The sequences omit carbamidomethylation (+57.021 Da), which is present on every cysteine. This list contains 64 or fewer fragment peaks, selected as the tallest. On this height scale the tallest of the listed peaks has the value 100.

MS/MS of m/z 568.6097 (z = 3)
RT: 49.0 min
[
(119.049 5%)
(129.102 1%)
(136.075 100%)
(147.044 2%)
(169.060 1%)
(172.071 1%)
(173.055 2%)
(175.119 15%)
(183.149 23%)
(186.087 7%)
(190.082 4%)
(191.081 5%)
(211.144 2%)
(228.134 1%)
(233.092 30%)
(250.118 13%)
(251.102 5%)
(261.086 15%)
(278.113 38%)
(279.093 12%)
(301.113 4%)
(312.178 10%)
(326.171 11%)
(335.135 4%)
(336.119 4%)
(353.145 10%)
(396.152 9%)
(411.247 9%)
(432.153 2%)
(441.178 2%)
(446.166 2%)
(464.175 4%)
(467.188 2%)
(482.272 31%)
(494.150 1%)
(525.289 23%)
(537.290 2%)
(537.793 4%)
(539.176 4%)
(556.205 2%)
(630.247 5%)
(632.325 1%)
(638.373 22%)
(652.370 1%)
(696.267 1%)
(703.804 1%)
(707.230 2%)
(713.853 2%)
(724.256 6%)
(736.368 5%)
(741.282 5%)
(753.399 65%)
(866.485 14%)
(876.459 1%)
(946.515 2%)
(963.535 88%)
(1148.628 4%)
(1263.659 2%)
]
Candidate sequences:
- YNYDGQPIDINVHR: secure
Chemical formula: C75H110N22O24; Calculated mass: 1702.8063 Da; Measured neutral mass: 1702.807 Da
Ions assigned: y(1) = 175.119; y(2) = 312.178; y(3) = 411.247; y(4) = 525.289; y(5) = 638.373; y(6) = 753.399; y(7) = 866.485; y(8) = 963.535; y(8) 2+ = 482.272; y(10) = 1148.628; y(11) = 1263.659; y(11) 2+ = 632.325; y(12) 2+ = 713.853; b(2) = 278.113; b(3) = 441.178; b(4) = 556.205; b(6) = 741.282; y(6)-NH3 = 736.368; y(8)-NH3 = 946.515; y(9)-H2O 2+ = 537.290; y(9)-NH3 2+ = 537.793; b(2)-NH3 = 261.086; b(4)-NH3 = 539.176; b(6)-NH3 = 724.256; a(2) = 250.118; internal DG = 173.055; internal PI-CO = 183.149; internal GQ = 186.087; internal PI = 211.144; internal IN = 228.134; internal DGQ = 301.113; internal PID = 326.171; internal YDG = 336.119; internal YDGQ = 464.175; internal PIDINV = 652.370; Y immonium = 136.075

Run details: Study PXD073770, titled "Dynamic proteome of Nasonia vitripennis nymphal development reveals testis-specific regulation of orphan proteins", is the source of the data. The sample was prepared from Nasonia vitripennis. Proteins were digested with trypsin. Analysis was carried out on Q Exactive HF.